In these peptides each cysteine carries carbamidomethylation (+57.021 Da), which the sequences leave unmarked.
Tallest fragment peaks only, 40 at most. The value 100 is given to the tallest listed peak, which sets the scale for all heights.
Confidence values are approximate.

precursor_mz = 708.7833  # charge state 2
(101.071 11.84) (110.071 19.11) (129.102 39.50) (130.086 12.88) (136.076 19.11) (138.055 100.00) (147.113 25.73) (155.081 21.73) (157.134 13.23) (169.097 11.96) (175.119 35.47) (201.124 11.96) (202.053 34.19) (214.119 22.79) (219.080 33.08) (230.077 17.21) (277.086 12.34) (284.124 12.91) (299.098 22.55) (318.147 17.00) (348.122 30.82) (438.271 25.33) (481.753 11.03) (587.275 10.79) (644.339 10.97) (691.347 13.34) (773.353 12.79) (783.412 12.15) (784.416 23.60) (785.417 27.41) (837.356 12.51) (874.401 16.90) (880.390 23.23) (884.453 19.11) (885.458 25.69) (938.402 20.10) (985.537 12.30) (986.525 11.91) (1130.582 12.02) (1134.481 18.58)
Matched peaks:
147.11 y1 +K
837.36 y6
938.40 y7 +T
219.08 b2 +AM(+15.99)
348.12 b3 +E
129.10 y1-H2O
130.09 y1-NH3
587.28 y5-CH4SO
773.35 y6-CH4SO
874.40 y7-CH4SO
1134.48 y9-CH4SO
155.08 b2-CH4SO
284.12 b3-CH4SO
Candidate: AM(+15.99)EMTWNNM(+15.99)EK
P(correct): 99%
Species: Homo sapiens
Observed mass: 1415.552 Da
Order not shown by the fragments: A1-M2, W6-E10

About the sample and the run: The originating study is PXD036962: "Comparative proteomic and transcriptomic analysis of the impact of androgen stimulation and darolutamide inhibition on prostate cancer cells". The sample derives from Homo sapiens. Sample conditions: strain: VCaP; material: prostate cancer cell line. Digestion of the proteins employed trypsin. Setup: Q Exactive Plus, HCD.